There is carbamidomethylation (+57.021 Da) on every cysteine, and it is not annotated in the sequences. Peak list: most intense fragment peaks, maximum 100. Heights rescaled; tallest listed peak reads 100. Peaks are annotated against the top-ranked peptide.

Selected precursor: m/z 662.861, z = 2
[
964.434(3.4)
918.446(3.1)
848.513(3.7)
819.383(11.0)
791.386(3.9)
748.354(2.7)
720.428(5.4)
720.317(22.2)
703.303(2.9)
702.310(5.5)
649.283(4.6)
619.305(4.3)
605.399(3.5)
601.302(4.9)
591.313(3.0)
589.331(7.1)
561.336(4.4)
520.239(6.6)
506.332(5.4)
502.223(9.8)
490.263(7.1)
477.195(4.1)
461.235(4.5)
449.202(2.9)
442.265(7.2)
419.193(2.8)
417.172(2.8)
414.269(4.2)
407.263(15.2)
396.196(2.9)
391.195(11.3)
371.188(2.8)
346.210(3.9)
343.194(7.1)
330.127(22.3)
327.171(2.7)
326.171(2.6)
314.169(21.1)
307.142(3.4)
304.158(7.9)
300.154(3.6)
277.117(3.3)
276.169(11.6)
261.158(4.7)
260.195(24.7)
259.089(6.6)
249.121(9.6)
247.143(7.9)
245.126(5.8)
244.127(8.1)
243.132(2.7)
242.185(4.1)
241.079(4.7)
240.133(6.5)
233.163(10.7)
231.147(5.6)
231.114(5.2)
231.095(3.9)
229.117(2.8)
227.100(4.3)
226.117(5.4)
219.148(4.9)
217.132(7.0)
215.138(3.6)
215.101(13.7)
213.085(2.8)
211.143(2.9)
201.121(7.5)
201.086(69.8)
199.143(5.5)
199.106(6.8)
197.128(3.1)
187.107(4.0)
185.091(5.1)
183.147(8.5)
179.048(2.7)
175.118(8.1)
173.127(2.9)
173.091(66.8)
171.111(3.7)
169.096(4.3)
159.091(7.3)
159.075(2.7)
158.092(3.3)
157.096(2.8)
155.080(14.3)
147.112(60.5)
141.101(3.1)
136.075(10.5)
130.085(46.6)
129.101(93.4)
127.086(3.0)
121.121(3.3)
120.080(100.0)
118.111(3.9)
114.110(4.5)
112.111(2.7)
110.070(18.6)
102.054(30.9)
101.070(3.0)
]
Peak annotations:
120.080 imm F
129.101 y1-18
201.086 b2
173.091 a2
147.112 y1
130.085 y1-17
102.054 imm E
260.195 y2
330.127 b3
720.317 b6
314.169 int. DVV
407.263 y3
215.101 int. DV
276.169 int. FK
391.195 int. FKD
819.383 b7
233.163 int. FL-28
249.121 int. EF-28
244.127 int. KD
247.143 int. VF
442.265 int. KDVV
343.194 int. KDV
490.263 int. FKDV
259.089 int. EE
520.239 int. EFKD
702.310 b6-18
199.143 int. VV
720.428 y6
506.332 y4
219.148 int. VF-28
241.079 int. EE-18
261.158 int. FL
461.235 int. DVVF
477.195 b4
242.185 y2-18
187.107 int. DV-28
231.095 int. EE-28
346.210 int. VVF
791.386 a7
848.513 y7
605.399 y5
277.117 int. EF
918.446 b8
449.202 a4
Interpretation: AEEFKDVVFLK 99%
Molecular formula: C63H97N13O18
Intensity explained: 74%
Protein's organism: Clonorchis sinensis
Order taken from the database: A1-E2

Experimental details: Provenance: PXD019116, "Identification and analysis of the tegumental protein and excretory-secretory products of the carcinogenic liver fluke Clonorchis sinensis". The study covers Rattus norvegicus and Clonorchis sinensis. Recorded for this sample: time: adult stage. The digesting enzyme was trypsin. The data come from LTQ Orbitrap Elite.